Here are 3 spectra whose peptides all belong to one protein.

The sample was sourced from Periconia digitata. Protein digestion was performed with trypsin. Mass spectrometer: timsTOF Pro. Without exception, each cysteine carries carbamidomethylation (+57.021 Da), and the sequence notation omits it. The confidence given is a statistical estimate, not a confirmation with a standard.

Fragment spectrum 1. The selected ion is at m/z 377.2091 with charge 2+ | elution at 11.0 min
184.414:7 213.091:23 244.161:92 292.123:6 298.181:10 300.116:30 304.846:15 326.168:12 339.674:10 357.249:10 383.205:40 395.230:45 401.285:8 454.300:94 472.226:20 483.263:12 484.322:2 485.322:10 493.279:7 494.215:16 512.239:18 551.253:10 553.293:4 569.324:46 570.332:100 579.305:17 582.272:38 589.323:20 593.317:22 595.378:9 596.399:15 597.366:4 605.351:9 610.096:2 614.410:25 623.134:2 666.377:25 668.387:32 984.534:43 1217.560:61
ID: SPDPIPK 99%
Peak annotations: y2+ at 244.161; b3+ at 300.116; int. DPI at 326.168; y3+ at 357.249; y4+ at 454.300; y5+ at 569.324; y6+ at 666.377

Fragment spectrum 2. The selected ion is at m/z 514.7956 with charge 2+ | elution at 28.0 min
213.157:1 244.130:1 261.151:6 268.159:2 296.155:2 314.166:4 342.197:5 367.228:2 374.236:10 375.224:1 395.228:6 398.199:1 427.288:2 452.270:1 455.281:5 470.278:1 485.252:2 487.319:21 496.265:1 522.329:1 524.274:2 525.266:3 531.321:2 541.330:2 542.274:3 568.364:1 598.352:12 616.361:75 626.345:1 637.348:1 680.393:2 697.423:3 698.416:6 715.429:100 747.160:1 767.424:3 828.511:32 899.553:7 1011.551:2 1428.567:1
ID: EAIVELINK 99%
Peak annotations: int. IV at 213.157; y2-NH3+ at 244.130; y2+ at 261.151; b3-H2O+ at 296.155; b3+ at 314.166; int. IVE at 342.197; y3+ at 374.236; b4-H2O+ at 395.228; int. IVEL at 455.281; y4+ at 487.319; b5+ at 542.274; y5-H2O+ at 598.352; y5+ at 616.361; b6-H2O+ at 637.348; y6-H2O+ at 697.423; y6+ at 715.429; y7+ at 828.511; y8+ at 899.553

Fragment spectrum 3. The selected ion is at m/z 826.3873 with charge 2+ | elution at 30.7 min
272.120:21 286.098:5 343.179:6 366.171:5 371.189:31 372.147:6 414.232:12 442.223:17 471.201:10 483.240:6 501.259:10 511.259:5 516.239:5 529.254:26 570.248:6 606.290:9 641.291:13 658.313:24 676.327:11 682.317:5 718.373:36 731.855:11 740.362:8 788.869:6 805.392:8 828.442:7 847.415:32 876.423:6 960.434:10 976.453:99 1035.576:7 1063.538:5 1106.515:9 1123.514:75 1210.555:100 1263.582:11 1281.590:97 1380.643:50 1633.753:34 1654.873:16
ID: GDVVASFEENSADALK 99%
Peak annotations: b3+ at 272.120; b4+ at 371.189; a5+ at 414.232; b5+ at 442.223; a6+ at 501.259; b6-H2O+ at 511.259; b6+ at 529.254; y12++ at 641.291; b7-H2O+ at 658.313; b7+ at 676.327; y13-NH3++ at 682.317; y7+ at 718.373; y14-NH3++ at 731.855; y14++ at 740.362; y15-H2O++ at 788.869; y8+ at 847.415; y9+ at 976.453; y10-NH3+ at 1106.515; y10+ at 1123.514; y11+ at 1210.555; y12-H2O+ at 1263.582; y12+ at 1281.590; y13+ at 1380.643

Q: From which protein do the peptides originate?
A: Lon protease homolog, mitochondrial (PIM1, A0A9W4UK69).

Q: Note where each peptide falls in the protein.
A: SPDPIPK (109-115), GDVVASFEENSADALK (296-311), EAIVELINK (754-762).

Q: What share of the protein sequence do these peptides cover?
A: 32 of 1098 residues (3%).